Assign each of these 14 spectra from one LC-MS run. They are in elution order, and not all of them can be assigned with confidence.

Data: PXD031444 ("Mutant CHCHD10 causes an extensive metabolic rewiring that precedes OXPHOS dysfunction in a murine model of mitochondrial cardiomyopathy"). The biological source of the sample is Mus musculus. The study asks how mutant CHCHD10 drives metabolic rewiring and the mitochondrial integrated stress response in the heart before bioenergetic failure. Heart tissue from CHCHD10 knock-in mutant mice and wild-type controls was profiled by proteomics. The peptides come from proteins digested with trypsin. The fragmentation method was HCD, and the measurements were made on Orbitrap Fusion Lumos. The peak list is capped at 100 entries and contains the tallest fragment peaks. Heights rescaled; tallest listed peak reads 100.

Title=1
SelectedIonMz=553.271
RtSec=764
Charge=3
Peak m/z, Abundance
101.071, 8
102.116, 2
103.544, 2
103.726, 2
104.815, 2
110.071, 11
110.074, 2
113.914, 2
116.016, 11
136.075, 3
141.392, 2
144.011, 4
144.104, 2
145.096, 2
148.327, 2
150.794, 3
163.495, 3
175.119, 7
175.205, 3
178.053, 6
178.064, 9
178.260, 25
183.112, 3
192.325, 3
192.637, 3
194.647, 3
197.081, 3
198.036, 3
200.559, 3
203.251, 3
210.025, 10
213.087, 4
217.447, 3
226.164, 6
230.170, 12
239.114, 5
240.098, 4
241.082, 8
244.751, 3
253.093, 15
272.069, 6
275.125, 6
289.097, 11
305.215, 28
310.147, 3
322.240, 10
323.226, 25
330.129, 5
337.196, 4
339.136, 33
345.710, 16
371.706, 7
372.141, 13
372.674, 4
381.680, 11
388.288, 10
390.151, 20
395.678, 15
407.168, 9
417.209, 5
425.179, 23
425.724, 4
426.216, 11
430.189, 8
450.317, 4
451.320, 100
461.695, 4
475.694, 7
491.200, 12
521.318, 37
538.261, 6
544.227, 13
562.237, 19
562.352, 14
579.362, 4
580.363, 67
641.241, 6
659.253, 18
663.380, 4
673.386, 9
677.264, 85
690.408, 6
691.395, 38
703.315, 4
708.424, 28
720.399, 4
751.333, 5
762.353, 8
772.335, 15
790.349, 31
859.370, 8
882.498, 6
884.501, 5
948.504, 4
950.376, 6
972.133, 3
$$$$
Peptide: DHHTADLC[Carbamidomethyl]QEK[TMTpro] 98%
Fragment ions: 101.07: Q immonium, 110.07: H immonium, 226.16: y1^2+, 239.11: internal HT, 253.09: b2, 275.13: internal HH, 289.10: internal C[Carbamidomethyl]Q, 305.22: cleaved tag, 330.13: b6-H2O^2+, 339.14: b6^2+, 345.71: y3-H2O^2+, 372.14: b3-H2O, 390.15: b3, 395.68: b7^2+, 425.18: internal HTAD, 425.72: y4-H2O^2+, 426.22: y4-NH3^2+, 451.32: y1, 475.69: b8^2+, 491.20: b4, 544.23: b5-H2O, 562.24: b5, 562.35: y2-H2O, 580.36: y2, 659.25: b6-H2O, 677.26: b6, 690.41: y3-H2O, 691.40: y3-NH3, 708.42: y3, 762.35: a7, 772.34: b7-H2O, 790.35: b7, 950.38: b8

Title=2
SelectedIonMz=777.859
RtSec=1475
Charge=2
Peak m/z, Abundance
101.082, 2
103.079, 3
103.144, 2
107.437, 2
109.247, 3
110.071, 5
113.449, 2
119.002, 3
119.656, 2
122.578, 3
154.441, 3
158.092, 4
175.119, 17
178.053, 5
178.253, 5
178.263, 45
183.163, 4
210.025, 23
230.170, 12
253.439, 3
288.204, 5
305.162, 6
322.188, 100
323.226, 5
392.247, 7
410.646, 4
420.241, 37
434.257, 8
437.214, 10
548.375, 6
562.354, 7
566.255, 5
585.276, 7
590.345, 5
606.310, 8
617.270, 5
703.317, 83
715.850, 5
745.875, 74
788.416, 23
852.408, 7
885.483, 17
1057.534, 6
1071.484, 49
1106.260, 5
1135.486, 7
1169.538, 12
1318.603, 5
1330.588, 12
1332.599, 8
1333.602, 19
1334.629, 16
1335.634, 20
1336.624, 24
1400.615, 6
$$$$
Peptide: [TMTpro]-N[Deamidated]GLM[Oxidation]DHEDFR 90%
Fragment ions: 110.07: H immonium, 158.09: y1-NH3, 175.12: y1, 305.16: y2-NH3, 322.19: y2, 392.25: a1, 420.24: b1, 437.21: y3, 562.35: a3, 566.26: y4, 590.35: b3, 617.27: b8^2+, 703.32: y5, 788.42: b5-CH4SO, 852.41: b5, 1071.48: y9-CH4SO, 1135.49: y9, 1169.54: b8-CH4SO

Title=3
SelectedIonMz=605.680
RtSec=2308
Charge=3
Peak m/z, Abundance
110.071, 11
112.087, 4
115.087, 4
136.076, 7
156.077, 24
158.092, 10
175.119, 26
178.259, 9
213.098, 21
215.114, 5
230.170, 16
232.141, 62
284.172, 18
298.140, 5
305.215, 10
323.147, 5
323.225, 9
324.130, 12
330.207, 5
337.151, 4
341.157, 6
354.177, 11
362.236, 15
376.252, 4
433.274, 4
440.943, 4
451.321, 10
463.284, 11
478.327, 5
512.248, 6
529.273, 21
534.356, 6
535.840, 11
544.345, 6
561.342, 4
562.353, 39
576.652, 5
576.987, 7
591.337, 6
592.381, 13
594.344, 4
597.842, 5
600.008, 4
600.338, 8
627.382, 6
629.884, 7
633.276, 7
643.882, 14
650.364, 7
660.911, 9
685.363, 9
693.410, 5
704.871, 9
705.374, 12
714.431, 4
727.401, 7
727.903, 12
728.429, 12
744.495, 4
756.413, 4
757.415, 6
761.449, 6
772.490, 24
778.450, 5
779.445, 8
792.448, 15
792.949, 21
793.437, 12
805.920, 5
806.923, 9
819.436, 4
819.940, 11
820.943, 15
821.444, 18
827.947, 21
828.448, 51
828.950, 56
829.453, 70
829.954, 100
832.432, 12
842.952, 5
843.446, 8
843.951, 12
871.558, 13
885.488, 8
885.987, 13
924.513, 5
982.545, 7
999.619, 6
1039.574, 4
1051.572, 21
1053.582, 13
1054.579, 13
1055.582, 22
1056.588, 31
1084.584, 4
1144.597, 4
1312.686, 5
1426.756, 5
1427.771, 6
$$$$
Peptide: [TMTpro]-GPPATAR[Dimethyl]FGVPAEGR 85%
Fragment ions: 112.09: R-NH3 immonium, 158.09: y1-NH3, 175.12: y1, 215.11: y2-NH3, 232.14: y2, 305.22: cleaved tag, 362.24: b1, 512.25: y5-NH3, 529.27: y5, 594.34: b9^2+, 600.01: prec-NH3^3+, 600.34: prec-NH3^3+ isotope, 627.38: b4, 643.88: b10^2+, 685.36: y7, 727.40: y14^2+, 727.90: y14^2+ isotope, 728.43: b5, 792.45: b13^2+, 792.95: b13^2+ isotope, 832.43: y8

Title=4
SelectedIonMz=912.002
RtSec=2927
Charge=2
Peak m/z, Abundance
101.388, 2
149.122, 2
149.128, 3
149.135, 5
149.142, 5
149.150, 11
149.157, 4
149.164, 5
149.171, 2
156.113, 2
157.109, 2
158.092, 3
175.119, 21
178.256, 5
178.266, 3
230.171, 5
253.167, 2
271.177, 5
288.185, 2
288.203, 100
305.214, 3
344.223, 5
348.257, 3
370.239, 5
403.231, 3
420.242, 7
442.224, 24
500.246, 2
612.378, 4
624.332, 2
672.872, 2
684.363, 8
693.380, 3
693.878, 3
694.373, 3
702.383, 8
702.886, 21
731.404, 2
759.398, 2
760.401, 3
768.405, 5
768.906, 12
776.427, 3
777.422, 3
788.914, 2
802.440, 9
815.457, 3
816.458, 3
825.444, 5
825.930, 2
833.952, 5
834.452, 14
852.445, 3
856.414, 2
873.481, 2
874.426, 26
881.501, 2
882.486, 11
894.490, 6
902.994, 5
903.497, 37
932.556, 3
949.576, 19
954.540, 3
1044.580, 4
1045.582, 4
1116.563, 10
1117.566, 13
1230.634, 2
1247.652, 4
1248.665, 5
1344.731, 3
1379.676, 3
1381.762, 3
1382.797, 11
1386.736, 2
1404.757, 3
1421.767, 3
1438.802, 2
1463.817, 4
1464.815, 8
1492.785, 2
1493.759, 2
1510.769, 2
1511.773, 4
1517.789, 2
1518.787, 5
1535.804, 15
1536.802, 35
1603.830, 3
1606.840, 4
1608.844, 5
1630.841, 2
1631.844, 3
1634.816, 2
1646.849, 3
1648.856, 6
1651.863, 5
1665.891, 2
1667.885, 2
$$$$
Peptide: [TMTpro]-DGFIDK[TMTpro]NDLR plus a sodium ion in place of a proton (+21.982 Da), site not determined 90%
Fragment ions: 157.11: y1-H2O, 158.09: y1-NH3, 175.12: y1, 271.18: y2-NH3, 288.20: y2, 305.21: cleaved tag, 403.23: y3, 442.22: b1, 500.25: y4-NH3, 702.38: b7-NH3^2+, 731.40: a4, 759.40: b4, 768.41: b8^2+, 856.41: b5-H2O, 874.43: b5, 902.99: prec-H2O^2+, 932.56: y5-NH3, 949.58: y5, 1517.79: b8-H2O, 1535.80: b8, 1631.84: b9-NH3

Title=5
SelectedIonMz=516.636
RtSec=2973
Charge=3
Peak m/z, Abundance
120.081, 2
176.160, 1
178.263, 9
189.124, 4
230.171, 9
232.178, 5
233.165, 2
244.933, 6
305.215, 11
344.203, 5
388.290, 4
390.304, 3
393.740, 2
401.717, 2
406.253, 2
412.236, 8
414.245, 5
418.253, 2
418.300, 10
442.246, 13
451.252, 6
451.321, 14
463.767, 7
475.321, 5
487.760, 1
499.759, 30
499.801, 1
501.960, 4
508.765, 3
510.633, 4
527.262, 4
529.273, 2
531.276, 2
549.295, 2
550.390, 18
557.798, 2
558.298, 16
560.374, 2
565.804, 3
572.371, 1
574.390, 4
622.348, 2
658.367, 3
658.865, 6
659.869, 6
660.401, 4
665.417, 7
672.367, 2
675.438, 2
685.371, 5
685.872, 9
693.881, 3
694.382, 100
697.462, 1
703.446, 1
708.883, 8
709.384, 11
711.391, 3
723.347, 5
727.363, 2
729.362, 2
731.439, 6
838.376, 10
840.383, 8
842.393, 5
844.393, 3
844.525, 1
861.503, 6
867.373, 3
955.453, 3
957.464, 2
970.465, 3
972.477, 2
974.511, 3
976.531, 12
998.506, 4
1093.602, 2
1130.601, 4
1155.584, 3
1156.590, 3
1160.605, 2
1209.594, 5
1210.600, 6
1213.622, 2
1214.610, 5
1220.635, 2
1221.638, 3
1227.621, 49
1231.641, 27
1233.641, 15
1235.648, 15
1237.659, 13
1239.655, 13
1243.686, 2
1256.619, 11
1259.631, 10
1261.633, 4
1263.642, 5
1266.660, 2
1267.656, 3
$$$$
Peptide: [TMTpro]-LGVTADDVK[TMTpro] and a sodium ion in place of a proton (+21.982 Da), position not fixed by the fragments 40%
Fragment ions: 305.22: cleaved tag, 390.30: a1, 401.72: y4^2+, 418.30: b1, 451.32: y1, 475.32: b2, 487.76: y6^2+, 510.63: prec-H2O^3+, 550.39: y2, 565.80: y8^2+, 574.39: b3, 665.42: y3, 675.44: b4, 974.51: y6, 998.51: b7, 1130.60: y8

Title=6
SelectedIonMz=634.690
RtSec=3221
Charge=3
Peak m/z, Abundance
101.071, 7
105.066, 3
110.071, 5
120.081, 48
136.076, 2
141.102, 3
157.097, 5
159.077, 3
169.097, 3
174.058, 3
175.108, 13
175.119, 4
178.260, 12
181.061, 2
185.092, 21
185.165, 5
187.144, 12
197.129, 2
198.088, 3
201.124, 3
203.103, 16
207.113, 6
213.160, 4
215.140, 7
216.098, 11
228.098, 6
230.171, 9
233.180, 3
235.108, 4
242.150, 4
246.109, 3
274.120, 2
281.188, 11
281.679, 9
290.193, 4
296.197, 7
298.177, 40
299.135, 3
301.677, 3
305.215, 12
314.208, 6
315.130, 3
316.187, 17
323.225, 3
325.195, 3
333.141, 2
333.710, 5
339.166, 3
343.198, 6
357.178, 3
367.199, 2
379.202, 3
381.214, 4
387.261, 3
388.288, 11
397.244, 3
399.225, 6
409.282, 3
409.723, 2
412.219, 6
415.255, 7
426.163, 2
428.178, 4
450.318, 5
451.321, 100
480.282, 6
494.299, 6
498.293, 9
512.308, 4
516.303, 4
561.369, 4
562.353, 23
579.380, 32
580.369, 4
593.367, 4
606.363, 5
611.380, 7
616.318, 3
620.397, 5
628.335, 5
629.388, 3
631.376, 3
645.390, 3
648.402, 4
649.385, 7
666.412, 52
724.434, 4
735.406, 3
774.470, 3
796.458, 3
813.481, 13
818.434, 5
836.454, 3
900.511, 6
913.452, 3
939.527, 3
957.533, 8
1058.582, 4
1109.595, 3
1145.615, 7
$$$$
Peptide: TTLVTIQSTGSFSQK[TMTpro] 99%
Fragment ions: 101.07: Q immonium, 120.08: F immonium, 159.08: internal TG, 175.11: a2, 185.09: b2-H2O, 185.17: internal LV-CO, 187.14: internal TL-CO, 197.13: internal TL-H2O, 198.09: internal QS-H2O, 201.12: internal VT, 203.10: b2, 207.11: internal SF-CO, 213.16: internal LV, 215.14: internal TL, 216.10: internal QS, 228.10: internal STG-H2O, 235.11: internal SF, 242.15: internal IQ, 246.11: internal STG, 281.68: y2-NH3^2+, 290.19: y2^2+, 296.20: internal TLV-H2O, 298.18: b3-H2O, 305.22: cleaved tag, 314.21: internal TLV, 316.19: b3, 325.20: y3-NH3^2+, 333.14: internal STGS, 333.71: y3^2+, 343.20: internal TIQ, 387.26: a4, 397.24: b4-H2O, 415.26: b4, 451.32: y1, 498.29: b5-H2O, 516.30: b5, 561.37: y2-H2O, 562.35: y2-NH3, 579.38: y2, 611.38: b6-H2O, 628.34: y9-H2O^2+, 629.39: b6, 648.40: y3-H2O, 649.39: y3-NH3, 666.41: y3, 735.41: y11-H2O^2+, 796.46: y4-NH3, 813.48: y4, 900.51: y5, 939.53: y6-H2O, 957.53: y6, 1058.58: y7, 1145.62: y8

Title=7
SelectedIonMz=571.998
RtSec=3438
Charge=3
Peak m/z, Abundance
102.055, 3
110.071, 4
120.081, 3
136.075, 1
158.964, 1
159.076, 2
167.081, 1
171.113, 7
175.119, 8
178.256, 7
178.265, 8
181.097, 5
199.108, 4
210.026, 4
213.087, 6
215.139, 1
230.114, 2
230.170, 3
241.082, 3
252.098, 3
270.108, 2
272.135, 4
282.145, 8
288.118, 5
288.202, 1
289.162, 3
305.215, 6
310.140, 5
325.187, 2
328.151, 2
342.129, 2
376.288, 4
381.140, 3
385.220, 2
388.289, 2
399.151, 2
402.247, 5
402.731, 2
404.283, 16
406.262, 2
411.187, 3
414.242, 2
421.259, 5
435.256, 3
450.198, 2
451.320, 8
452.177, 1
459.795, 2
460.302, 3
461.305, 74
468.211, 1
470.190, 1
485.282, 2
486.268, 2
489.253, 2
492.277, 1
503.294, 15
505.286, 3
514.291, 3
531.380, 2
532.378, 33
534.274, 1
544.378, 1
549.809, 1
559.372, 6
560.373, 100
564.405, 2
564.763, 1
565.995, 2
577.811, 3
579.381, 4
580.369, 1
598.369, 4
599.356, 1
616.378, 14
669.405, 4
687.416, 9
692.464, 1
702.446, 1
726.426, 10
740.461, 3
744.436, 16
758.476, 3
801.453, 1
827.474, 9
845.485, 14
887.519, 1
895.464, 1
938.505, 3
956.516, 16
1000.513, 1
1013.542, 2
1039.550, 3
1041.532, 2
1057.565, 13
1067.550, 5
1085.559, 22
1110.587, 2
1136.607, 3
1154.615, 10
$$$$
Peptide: [TMTpro]-VGVPTE[Dehydrated]TGALTLNR 60%; [TMTpro]-VGVPTET[Dehydrated]GALTLNR 25%
Fragment ions for the first candidate: 159.08: internal TG, 171.11: internal PT-CO, 175.12: y1, 181.10: internal PT-H2O, 199.11: internal PT, 213.09: internal TE[Dehydrated], 215.14: internal LT, 230.11: internal TGA, 252.10: internal E[Dehydrated]TG-H2O, 270.11: internal E[Dehydrated]TG, 272.14: y2-NH3, 289.16: y2, 305.22: cleaved tag, 310.14: internal PTE[Dehydrated], 376.29: a1, 385.22: y3-NH3, 402.25: y3, 404.28: b1, 411.19: internal PTE[Dehydrated]T, 414.24: y8-H2O^2+, 461.31: b2, 468.21: internal PTE[Dehydrated]TG, 485.28: y4-H2O, 486.27: y4-NH3, 503.29: y4, 532.38: a3, 560.37: b3, 566.00: prec-H2O^3+, 577.81: y11^2+, 598.37: y5-H2O, 599.36: y5-NH3, 616.38: y5, 669.41: y6-H2O, 687.42: y6, 726.43: y7-H2O, 740.46: b5-H2O, 744.44: y7, 758.48: b5, 827.47: y8-H2O, 845.49: y8, 938.51: y9-H2O, 956.52: y9, 1039.55: y10-H2O, 1057.57: y10, 1136.61: y11-H2O, 1154.62: y11

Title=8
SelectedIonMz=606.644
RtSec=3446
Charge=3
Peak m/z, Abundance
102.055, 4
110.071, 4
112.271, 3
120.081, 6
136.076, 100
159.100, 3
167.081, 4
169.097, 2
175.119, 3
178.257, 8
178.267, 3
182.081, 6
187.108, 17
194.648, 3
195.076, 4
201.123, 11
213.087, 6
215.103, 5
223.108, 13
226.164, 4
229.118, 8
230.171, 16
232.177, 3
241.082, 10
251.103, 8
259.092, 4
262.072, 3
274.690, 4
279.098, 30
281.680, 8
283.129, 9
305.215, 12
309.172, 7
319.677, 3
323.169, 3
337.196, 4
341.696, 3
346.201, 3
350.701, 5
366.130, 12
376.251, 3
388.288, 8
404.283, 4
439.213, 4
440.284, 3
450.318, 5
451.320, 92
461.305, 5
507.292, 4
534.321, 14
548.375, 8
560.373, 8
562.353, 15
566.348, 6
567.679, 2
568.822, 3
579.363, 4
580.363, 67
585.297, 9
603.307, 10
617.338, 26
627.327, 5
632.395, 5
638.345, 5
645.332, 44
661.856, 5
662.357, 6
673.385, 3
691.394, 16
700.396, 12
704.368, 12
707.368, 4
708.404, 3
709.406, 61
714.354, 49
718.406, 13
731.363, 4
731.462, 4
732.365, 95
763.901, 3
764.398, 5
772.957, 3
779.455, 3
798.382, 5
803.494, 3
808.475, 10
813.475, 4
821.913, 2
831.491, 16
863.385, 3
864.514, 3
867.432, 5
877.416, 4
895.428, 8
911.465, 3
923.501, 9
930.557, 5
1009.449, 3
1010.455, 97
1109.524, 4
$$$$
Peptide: [TMTpro]-N[Ammonia-loss]GWSYDVEEK[TMTpro] 70%
Fragment ions: 102.06: E immonium, 136.08: Y immonium, 187.11: internal DV-CO, 201.12: internal VE-CO, 215.10: internal DV, 223.11: internal SY-CO, 226.16: y1^2+, 229.12: internal VE, 241.08: internal EE-H2O, 251.10: internal SY, 259.09: internal EE, 279.10: internal YD, 281.68: y2-H2O^2+, 305.22: cleaved tag, 346.20: y3-H2O^2+, 366.13: internal SYD, 451.32: y1, 562.35: y2-H2O, 580.36: y2, 617.34: a3, 627.33: b3-H2O, 645.33: b3, 691.39: y3-H2O, 704.37: a4, 709.41: y3, 714.35: b4-H2O, 732.37: b4, 808.48: y4, 867.43: a5, 877.42: b5-H2O, 895.43: b5, 923.50: y5, 1010.46: b6, 1109.52: b7

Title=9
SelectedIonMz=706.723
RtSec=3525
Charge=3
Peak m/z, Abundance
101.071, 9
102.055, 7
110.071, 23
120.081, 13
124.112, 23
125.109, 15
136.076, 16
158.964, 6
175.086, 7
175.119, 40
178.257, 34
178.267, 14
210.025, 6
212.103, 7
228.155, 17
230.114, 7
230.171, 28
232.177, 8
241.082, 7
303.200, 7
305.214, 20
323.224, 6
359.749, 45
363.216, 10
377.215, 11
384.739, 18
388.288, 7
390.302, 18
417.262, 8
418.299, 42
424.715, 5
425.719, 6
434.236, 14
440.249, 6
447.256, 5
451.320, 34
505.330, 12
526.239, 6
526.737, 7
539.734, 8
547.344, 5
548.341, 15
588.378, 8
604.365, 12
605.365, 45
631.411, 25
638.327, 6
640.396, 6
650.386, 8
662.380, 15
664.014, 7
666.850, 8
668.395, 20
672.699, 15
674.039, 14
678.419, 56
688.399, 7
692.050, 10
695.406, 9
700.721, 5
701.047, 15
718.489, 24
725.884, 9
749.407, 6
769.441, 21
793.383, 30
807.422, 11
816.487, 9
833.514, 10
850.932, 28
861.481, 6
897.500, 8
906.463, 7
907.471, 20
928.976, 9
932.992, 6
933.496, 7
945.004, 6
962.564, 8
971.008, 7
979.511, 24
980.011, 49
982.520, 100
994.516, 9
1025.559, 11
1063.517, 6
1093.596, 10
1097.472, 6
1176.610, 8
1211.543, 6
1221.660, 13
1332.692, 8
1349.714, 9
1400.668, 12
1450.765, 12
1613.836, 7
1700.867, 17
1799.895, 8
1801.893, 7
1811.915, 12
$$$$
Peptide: [TMTpro]-LSYTQQM[Oxidation]ED[Dehydrated]LK[TMTpro]R 50%; [TMTpro]-LSYTQQM[Oxidation]E[Dehydrated]DLK[TMTpro]R 35%
Fragment ions for the first candidate: 101.07: Q immonium, 102.06: E immonium, 136.08: Y immonium, 175.12: y1, 305.21: cleaved tag, 390.30: a1, 418.30: b1, 505.33: b2, 640.40: a3, 650.39: b3-H2O, 666.85: y8-NH3^2+, 668.40: b3, 700.72: prec-H2O^3+, 701.05: prec-NH3^3+, 725.88: y9^2+, 769.44: b4, 807.42: y10^2+, 850.93: y11^2+, 897.50: b5, 1025.56: b6, 1093.60: y6, 1221.66: y7, 1332.69: y8-NH3, 1349.71: y8, 1450.77: y9, 1613.84: y10, 1700.87: y11

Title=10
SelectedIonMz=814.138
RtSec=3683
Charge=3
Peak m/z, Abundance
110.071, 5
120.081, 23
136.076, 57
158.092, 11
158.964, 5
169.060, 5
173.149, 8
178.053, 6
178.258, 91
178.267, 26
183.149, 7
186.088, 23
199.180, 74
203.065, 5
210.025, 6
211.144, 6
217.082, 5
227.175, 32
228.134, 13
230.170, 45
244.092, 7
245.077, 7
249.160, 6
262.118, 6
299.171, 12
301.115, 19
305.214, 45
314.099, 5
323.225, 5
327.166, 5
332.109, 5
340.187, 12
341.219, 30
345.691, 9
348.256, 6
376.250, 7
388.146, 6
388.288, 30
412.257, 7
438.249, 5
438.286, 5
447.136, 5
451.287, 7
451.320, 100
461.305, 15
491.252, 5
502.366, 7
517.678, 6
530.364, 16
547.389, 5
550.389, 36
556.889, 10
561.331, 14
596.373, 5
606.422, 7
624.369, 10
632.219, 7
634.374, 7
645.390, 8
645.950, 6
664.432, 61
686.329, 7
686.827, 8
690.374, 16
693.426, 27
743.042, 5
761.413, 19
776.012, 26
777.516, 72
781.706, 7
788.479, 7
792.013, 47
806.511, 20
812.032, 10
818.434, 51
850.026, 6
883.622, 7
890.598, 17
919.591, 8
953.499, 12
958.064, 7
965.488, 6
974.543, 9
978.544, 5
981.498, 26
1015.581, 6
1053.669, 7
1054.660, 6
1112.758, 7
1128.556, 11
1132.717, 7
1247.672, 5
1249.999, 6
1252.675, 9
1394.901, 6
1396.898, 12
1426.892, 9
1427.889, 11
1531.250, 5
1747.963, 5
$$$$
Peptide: IINADSEDPK[TMTpro]YIINVK[TMTpro] 99%
Fragment ions: 136.08: Y immonium, 199.18: a2, 227.18: b2, 299.17: internal INA, 301.12: internal NAD, 305.21: cleaved tag, 314.10: internal DSE-H2O, 332.11: internal DSE, 341.22: b3, 388.15: internal NADS, 412.26: b4, 447.14: internal DSED, 451.32: y1, 550.39: y2, 645.39: internal DPK[TMTpro], 664.43: y3, 693.43: internal PK[TMTpro]Y, 777.52: y4, 792.01: y8^2+, 806.51: internal PK[TMTpro]YI, 890.60: y5, 919.59: internal PK[TMTpro]YII, 1053.67: y6

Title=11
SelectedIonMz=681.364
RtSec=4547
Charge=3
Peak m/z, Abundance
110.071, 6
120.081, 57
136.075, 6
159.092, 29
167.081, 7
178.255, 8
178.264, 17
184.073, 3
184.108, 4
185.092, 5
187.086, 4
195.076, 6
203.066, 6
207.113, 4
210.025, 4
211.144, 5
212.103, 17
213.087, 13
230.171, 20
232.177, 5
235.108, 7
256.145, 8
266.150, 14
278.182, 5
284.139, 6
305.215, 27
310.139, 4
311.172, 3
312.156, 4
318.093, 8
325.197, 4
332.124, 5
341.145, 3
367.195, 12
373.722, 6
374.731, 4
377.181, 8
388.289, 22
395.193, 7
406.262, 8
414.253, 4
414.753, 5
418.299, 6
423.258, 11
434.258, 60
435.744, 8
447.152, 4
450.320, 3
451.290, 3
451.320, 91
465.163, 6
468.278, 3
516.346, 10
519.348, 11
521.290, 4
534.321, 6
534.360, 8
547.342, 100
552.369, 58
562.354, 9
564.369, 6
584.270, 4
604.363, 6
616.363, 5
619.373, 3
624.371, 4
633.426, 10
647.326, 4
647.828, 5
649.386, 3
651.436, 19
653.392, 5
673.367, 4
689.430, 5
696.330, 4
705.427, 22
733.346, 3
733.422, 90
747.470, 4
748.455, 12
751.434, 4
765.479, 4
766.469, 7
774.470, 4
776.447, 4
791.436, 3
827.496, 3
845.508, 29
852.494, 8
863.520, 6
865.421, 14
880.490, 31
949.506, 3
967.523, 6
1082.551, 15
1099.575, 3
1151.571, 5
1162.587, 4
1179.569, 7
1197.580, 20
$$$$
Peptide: [TMTpro]-ELWFSDDPN[Ammonia-loss]VTK[TMTpro] 70%
Fragment ions: 120.08: F immonium, 159.09: W immonium, 167.08: internal PN[Ammonia-loss]-CO, 185.09: internal DP-CO, 195.08: internal PN[Ammonia-loss], 203.07: internal SD, 207.11: internal FS-CO, 213.09: internal DP, 235.11: internal FS, 305.22: cleaved tag, 318.09: internal SDD, 374.73: y4^2+, 395.19: internal PN[Ammonia-loss]VT, 406.26: a1, 414.25: y5-H2O^2+, 423.26: y5^2+, 434.26: b1, 451.32: y1, 465.16: internal FSDD, 519.35: a2, 534.36: y2-H2O, 547.34: b2, 552.37: y2, 633.43: y3-H2O, 651.44: y3, 705.43: a3, 733.42: b3, 748.46: y4, 827.50: y5-H2O, 845.51: y5, 852.49: a4, 880.49: b4, 949.51: b5-H2O, 967.52: b5, 1082.55: b6, 1162.59: y8, 1179.57: b7-H2O, 1197.58: b7

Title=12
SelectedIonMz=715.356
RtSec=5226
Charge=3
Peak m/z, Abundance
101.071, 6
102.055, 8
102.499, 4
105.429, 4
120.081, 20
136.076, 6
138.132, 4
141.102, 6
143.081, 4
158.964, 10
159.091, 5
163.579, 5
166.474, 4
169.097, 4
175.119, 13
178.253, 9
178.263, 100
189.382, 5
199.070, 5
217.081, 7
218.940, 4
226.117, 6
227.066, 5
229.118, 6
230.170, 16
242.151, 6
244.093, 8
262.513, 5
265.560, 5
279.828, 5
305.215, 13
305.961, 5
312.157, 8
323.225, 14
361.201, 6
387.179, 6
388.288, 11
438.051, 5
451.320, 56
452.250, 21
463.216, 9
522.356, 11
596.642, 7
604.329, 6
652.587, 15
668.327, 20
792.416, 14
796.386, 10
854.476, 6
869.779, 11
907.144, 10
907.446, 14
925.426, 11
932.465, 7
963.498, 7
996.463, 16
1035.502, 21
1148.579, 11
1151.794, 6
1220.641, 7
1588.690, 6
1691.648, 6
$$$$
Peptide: [TMTpro]-M[Oxidation]TDQEAIQDLW[Trp->Kynurenin]QWR 80%; [TMTpro]-M[Oxidation]TDQEAIQDLWQW[Trp->Kynurenin]R 5%
Fragment ions for the first candidate: 101.07: Q immonium, 102.06: E immonium, 159.09: W immonium, 175.12: y1, 305.22: cleaved tag, 361.20: y2, 452.25: b1, 604.33: b3-CH4SO, 668.33: b3, 792.42: y5, 796.39: b4, 907.45: y6, 925.43: b5, 932.47: b6-CH4SO, 996.46: b6, 1035.50: y7, 1148.58: y8

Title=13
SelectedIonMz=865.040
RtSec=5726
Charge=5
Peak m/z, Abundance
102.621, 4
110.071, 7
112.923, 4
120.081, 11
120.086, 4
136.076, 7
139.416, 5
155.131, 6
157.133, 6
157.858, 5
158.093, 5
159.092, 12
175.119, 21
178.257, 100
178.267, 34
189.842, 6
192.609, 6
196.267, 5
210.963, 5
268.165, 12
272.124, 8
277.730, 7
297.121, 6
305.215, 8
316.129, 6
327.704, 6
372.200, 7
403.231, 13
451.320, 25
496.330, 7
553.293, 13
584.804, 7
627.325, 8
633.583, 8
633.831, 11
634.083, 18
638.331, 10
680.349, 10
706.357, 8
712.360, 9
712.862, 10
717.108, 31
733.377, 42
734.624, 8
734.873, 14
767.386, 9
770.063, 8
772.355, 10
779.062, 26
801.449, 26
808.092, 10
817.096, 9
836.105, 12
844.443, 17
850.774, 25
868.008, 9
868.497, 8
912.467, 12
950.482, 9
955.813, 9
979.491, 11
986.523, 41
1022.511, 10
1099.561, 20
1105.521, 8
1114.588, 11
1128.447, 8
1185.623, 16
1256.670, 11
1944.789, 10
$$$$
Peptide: [TMTpro]-RC[Carbamidomethyl]EQVQPGYFRPFLDHLTWEAEAAQGQGLEVVER picked at isotope +1 90%
Fragment ions: 110.07: H immonium, 120.08: F immonium, 136.08: Y immonium, 158.09: y1-NH3, 159.09: W immonium, 175.12: y1, 272.12: internal AEA, 305.22: cleaved tag, 403.23: y3, 553.29: b6^2+, 584.80: y11-NH3^2+, 733.38: b15^3+, 779.06: b16^3+, 801.45: y7, 912.47: b19^3+, 986.52: y9, 1099.56: b15^2+, 1114.59: y10, 1185.62: y11, 1256.67: y12

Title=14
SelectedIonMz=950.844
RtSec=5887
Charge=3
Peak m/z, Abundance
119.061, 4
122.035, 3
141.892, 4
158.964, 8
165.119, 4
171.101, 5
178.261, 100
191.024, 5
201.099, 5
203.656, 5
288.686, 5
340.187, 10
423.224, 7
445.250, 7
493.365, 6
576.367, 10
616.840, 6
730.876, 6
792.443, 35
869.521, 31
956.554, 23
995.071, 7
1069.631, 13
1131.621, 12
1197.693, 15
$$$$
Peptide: [TMTpro]-VTASEPLETM[Oxidation]GSEGALSPGGVASLLR picked at isotope +1 90%
Fragment ions: 340.19: internal EPL, 576.37: b3, 792.44: b5, 869.52: y9, 956.55: y10, 1069.63: y11, 1131.62: b8, 1197.69: y13